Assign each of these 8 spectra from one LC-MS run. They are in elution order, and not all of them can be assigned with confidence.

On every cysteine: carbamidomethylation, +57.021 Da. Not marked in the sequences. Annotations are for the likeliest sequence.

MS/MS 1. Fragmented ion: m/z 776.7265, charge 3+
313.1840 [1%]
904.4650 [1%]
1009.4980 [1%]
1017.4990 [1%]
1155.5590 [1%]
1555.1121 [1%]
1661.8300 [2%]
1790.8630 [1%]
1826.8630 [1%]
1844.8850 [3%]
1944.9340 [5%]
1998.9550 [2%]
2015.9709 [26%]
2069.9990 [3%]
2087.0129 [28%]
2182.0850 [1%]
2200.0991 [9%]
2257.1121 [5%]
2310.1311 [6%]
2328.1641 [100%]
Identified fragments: y8 (904.4650) | y10 (1155.5590) | y14 (1661.8300) | y15 (1790.8630) | y17 (1944.9340) | y18 (2015.9709) | y19 (2087.0129) | y20 (2200.0991) | y21 (2257.1121) | b4 (313.1840) | b21 (2182.0850) | y16-NH3 (1844.8850) | y18-NH3 (1998.9550) | y19-NH3 (2069.9990) | p (2328.1641)
Putative IDs:
  AGLAAT[Dehydrated]AESYKQHNQDLINSSK (less likely, 35%)

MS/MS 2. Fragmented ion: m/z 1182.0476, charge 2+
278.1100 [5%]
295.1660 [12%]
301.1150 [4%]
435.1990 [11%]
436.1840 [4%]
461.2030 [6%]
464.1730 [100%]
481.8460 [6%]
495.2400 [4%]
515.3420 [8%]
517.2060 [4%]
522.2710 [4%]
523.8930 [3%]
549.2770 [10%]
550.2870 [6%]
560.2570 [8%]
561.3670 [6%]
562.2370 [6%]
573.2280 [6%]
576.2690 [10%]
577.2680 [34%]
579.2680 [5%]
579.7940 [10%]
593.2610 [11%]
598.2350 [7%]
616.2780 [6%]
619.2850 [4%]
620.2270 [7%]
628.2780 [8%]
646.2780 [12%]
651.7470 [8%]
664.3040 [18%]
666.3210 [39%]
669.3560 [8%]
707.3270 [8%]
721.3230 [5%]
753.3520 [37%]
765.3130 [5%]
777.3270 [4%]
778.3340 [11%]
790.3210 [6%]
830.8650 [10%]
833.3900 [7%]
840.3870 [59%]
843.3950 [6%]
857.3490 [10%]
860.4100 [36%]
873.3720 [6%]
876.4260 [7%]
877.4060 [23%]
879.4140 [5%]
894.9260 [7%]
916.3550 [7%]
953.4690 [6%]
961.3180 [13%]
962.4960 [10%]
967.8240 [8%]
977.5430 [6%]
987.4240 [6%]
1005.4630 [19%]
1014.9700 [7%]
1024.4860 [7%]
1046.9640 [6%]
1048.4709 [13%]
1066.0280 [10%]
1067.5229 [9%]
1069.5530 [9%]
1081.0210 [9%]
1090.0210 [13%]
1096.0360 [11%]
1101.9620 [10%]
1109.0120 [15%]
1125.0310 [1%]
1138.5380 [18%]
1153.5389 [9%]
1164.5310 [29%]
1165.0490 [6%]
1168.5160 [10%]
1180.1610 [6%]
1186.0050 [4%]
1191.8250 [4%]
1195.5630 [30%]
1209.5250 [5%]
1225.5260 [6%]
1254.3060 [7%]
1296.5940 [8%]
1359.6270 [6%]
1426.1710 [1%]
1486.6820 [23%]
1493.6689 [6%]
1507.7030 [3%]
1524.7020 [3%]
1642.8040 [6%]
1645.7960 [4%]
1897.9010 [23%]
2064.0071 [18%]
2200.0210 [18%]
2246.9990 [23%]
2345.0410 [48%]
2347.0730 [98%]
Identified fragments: y4 (522.2710) | y6 (666.3210) | y7 (753.3520) | y8 (840.3870) | y9 (953.4690) | y10 (1067.5229) | y11 (1138.5380) | y12 (1195.5630) | y14 (1486.6820) | y16 (1642.8040) | b3 (301.1150) | b4 (464.1730) | b5 (577.2680) | b6 (664.3040) | b7 (721.3230) | b8 (778.3340) | b9 (877.4060) | b10 (1005.4630) | b11 (1168.5160) | b12 (1225.5260) | b13 (1296.5940) | b6-H2O (646.2780) | a4 (436.1840)
Putative IDs:
  N[Deamidated]ANYISGGVQYGANLSSGSNNFK (highly likely, 90%)
  NAN[Deamidated]YISGGVQYGANLSSGSNNFK (less likely, 10%)
PTMs: deamidation on N1; Calculated monoisotopic mass: 2362.0826 Da; Intensity explained: 38%; Species: Flavobacterium johnsoniae

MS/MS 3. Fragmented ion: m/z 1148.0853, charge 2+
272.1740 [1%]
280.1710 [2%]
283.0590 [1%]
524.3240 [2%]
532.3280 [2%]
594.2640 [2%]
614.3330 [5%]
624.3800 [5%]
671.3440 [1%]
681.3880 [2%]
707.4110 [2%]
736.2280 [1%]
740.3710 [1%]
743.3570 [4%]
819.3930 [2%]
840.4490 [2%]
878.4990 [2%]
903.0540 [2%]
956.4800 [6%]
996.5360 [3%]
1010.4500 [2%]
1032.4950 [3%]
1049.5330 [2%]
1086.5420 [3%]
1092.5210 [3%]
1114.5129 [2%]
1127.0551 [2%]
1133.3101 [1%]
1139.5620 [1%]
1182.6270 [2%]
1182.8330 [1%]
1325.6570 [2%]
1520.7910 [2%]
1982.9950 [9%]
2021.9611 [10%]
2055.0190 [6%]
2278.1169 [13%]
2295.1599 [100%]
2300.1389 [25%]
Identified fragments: y2 (272.1740) | y5 (614.3330) | y6 (743.3570) | y9 (956.4800) | y20 (1982.9950) | b7 (624.3800) | b9 (840.4490) | b11 (996.5360) | b8-H2O (707.4110) | p-NH3^2 (1139.5620) | p (2295.1599)
Putative IDs:
  AGIAPLTTDGVNASAGGVQ[Deamidated]INDPR (more likely than not, 70%)
  AGIAPLTTDGVN[Deamidated]ASAGGVQINDPR (less likely, 5%)
  AGIAPLTTDGVNASAGGVQIN[Deamidated]DPR (less likely, 5%)
Species: Flavobacterium johnsoniae

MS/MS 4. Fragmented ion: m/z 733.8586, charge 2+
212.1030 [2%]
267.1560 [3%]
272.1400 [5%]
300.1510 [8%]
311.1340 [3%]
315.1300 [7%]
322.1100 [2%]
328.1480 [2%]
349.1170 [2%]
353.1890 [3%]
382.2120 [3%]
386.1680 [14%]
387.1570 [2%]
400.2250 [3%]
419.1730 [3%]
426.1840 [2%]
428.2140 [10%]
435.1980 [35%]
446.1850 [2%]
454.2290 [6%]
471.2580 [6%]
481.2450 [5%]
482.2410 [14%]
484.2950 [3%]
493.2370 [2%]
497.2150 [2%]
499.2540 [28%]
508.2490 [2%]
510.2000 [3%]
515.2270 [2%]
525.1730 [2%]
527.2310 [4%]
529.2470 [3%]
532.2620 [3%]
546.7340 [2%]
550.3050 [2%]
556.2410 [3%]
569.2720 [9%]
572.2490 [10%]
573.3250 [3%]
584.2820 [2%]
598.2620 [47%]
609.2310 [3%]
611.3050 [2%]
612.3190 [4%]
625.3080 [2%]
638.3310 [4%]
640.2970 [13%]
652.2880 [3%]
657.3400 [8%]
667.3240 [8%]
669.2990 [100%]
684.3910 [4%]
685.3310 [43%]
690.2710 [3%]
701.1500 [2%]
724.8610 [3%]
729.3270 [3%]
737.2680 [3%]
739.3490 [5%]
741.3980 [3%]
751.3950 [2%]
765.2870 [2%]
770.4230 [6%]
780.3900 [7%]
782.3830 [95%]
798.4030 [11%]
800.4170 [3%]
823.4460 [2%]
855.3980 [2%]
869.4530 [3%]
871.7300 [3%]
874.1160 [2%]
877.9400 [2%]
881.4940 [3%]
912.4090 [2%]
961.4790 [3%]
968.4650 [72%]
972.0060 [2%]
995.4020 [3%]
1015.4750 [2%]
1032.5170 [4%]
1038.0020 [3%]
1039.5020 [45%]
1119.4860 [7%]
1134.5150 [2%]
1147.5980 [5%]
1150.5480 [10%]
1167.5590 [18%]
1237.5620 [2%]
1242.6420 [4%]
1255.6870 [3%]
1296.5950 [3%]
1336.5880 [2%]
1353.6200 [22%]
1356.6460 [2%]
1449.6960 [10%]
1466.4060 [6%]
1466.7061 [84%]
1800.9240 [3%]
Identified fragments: y3 (435.1980) | y4 (598.2620) | y5 (669.2990) | y6 (782.3830) | y7 (968.4650) | y8 (1039.5020) | y9 (1167.5590) | y9^2 (584.2820) | y10 (1296.5950) | y11 (1353.6200) | b3 (300.1510) | b4 (428.2140) | b5 (499.2540) | b6 (685.3310) | b8 (869.4530) | b9 (1032.5170) | y10-NH3^2 (640.2970) | y11-NH3 (1336.5880) | b5-H2O (481.2450) | b6-H2O (667.3240) | a5 (471.2580) | a6 (657.3400) | p (1466.7061) | int. GEQ (315.1300) | int. GEQA (386.1680) | int. EQAW (515.2270)
Putative IDs:
  IGEQAWIAYYN[Ammonia-loss]R (more likely than not, 75%)

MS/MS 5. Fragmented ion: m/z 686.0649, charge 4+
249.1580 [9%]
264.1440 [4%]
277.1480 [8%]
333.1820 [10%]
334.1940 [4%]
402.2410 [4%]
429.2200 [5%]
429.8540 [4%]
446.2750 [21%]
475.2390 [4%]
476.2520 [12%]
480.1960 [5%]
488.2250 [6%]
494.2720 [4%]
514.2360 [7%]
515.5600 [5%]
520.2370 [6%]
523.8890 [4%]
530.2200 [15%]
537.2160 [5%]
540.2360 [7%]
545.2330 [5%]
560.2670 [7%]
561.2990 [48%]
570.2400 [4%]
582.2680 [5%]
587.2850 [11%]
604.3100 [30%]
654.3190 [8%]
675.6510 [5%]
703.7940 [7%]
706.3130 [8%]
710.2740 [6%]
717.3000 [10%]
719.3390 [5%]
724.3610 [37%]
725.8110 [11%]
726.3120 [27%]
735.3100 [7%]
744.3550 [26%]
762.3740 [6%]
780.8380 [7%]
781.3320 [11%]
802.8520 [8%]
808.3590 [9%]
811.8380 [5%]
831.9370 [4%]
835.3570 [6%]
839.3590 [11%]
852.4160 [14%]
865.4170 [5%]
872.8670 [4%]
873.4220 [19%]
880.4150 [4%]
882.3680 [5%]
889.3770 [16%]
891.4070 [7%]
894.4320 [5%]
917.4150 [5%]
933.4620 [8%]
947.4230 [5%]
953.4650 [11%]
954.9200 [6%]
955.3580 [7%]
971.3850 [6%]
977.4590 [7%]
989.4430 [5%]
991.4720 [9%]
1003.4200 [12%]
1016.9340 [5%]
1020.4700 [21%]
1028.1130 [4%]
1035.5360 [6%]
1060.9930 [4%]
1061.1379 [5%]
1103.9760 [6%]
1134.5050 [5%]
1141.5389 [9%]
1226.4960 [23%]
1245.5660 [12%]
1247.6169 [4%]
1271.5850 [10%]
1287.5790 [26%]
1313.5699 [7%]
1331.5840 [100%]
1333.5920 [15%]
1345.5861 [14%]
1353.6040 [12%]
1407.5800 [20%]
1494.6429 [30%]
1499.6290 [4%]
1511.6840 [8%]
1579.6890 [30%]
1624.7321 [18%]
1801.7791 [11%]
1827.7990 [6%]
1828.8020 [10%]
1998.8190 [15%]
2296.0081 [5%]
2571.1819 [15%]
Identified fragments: y3 (333.1820) | y4 (446.2750) | y5 (561.2990) | y6 (724.3610) | y7 (852.4160) | y8 (953.4650) | y11 (1331.5840) | y12 (1494.6429) | b4 (476.2520) | b5 (604.3100) | b8 (1020.4700) | b10 (1247.6169) | b18 (2296.0081) | y9-NH3^2 (545.2330) | y11-H2O (1313.5699) | y13-H2O^2 (802.8520) | y15-NH3^2 (917.4150) | b5-NH3 (587.2850) | b7-H2O (873.4220) | a2 (249.1580) | int. EVQY (520.2370)
Putative IDs:
  LYAQQWTEVQYPQETQYDLTGR and an aluminium ion in place of three protons (+23.958 Da), position not fixed by the fragments (highly likely, 90%)
Species: Flavobacterium johnsoniae

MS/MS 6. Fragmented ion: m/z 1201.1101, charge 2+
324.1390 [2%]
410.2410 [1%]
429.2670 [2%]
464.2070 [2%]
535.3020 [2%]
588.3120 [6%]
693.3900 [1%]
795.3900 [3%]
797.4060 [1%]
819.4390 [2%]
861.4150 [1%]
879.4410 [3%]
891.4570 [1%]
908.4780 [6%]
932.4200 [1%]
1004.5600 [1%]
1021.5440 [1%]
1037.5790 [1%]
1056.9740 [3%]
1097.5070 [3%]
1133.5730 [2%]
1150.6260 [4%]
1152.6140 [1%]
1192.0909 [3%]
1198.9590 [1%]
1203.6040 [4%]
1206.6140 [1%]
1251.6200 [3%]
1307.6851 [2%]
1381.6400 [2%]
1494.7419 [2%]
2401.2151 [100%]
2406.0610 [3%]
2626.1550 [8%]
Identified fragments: y5 (588.3120) | y8 (861.4150) | y12 (1251.6200) | b9 (795.3900) | b10 (908.4780) | b12 (1150.6260) | b4-H2O (410.2410) | b10-NH3 (891.4570) | b11-NH3 (1004.5600) | b12-NH3 (1133.5730) | p-H2O^2 (1192.0909) | p (2401.2151)
Putative IDs:
  NTLVN[Ammonia-loss]GGGVILEGVYADGTPNTTR (less likely, 25%)
  N[Ammonia-loss]TLVNGGGVILEGVYADGTPNTTR (less likely, 10%)

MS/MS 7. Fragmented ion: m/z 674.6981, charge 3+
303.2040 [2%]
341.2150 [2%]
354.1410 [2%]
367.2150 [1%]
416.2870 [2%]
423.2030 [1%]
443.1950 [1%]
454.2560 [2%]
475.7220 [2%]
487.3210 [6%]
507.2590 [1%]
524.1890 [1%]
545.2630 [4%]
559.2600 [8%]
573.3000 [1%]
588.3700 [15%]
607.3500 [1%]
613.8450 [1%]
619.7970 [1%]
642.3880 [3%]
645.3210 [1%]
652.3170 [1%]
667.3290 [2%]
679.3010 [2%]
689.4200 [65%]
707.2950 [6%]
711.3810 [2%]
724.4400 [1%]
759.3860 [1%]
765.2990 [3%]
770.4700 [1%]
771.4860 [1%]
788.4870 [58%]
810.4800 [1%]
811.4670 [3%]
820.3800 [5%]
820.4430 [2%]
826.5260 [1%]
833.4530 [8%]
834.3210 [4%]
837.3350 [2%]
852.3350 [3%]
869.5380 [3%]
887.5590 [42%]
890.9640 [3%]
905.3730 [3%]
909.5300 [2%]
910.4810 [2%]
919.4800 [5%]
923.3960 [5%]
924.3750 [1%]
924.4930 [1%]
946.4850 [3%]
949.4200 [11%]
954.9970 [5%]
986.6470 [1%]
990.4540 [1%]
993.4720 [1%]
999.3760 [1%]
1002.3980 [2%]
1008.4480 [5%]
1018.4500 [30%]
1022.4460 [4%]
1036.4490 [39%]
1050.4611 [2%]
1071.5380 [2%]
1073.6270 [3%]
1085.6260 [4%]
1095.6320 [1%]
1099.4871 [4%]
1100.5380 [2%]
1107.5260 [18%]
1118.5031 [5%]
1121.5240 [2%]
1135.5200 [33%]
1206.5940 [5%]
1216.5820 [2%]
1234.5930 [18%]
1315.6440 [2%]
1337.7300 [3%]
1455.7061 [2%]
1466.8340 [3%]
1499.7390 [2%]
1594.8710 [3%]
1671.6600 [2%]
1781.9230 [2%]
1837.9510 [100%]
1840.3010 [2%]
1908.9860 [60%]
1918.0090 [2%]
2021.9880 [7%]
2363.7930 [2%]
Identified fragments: y3 (303.2040) | y4 (416.2870) | y5 (487.3210) | y6 (588.3700) | y7 (689.4200) | y8 (788.4870) | y9 (887.5590) | y15 (1594.8710) | y16^2 (833.4530) | y17^2 (890.9640) | y18 (1837.9510) | y18^2 (919.4800) | y19 (1908.9860) | y19^2 (954.9970) | b7 (707.2950) | b8 (820.3800) | b9 (949.4200) | b10 (1036.4490) | b11 (1135.5200) | b12 (1234.5930) | y8-H2O (770.4700) | y9-H2O (869.5380) | y18-H2O^2 (910.4810) | y19-NH3^2 (946.4850) | b10-H2O (1018.4500) | b11-NH3 (1118.5031) | b12-H2O (1216.5820) | b13-H2O (1315.6440) | a7 (679.3010) | a11 (1107.5260) | a12 (1206.5940) | int. ALGV (341.2150)
Putative IDs:
  LAGDAQELESVVVTTALGVK and a sodium ion in place of a proton (+21.982 Da), position not fixed by the fragments (highly likely, 90%)
Species: Flavobacterium johnsoniae

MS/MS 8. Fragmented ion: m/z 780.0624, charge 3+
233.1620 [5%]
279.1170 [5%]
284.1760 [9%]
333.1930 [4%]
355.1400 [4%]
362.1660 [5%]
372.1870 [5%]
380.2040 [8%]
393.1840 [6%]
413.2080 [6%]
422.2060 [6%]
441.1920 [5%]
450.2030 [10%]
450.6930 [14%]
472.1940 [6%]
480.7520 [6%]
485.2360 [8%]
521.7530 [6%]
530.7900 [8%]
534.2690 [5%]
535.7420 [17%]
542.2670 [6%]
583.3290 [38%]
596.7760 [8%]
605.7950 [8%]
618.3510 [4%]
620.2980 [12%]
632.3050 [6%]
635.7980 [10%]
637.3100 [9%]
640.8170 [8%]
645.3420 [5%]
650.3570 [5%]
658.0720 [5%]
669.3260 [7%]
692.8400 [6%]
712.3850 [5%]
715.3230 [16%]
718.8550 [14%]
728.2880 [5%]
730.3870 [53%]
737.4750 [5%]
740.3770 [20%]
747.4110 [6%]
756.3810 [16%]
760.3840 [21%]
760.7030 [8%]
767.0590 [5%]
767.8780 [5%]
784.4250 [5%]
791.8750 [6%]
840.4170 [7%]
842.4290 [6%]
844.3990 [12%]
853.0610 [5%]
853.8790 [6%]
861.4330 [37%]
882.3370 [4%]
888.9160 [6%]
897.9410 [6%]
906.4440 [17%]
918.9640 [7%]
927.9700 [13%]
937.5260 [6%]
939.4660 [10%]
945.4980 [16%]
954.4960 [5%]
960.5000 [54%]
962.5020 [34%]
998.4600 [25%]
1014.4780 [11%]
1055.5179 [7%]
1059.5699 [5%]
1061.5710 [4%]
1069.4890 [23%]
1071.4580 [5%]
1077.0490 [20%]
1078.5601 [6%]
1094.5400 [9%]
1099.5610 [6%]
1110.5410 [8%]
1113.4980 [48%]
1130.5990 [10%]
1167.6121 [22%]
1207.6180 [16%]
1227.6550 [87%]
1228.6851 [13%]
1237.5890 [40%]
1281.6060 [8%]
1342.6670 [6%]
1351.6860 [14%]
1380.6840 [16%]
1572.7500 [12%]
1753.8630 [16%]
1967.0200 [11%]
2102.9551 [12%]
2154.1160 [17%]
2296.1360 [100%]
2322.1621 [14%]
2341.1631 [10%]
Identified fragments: y2 (284.1760) | y3 (413.2080) | y5 (583.3290) | y6 (730.3870) | y7 (861.4330) | y8 (960.5000) | y8^2 (480.7520) | y9 (1059.5699) | y10 (1130.5990) | y11 (1227.6550) | y14^2 (767.8780) | y18 (1967.0200) | b4 (372.1870) | y6-H2O (712.3850) | y7-NH3 (844.3990) | y7-H2O^2 (422.2060) | y17-NH3^2 (918.9640) | int. PAVVMF (645.3420)
Putative IDs:
  SVGQITAFDVAPAVVMFLGEHK, carrying a sodium ion in place of a proton (+21.982 Da) at an undetermined site (highly likely, 90%)
Species: Flavobacterium johnsoniae

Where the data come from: Sample organism: Flavobacterium johnsoniae. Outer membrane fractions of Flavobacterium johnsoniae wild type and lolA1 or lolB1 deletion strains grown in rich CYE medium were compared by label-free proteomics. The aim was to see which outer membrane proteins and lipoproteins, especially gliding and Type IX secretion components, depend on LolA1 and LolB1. Digested with trypsin. The mass spectrometer was timsTOF Pro.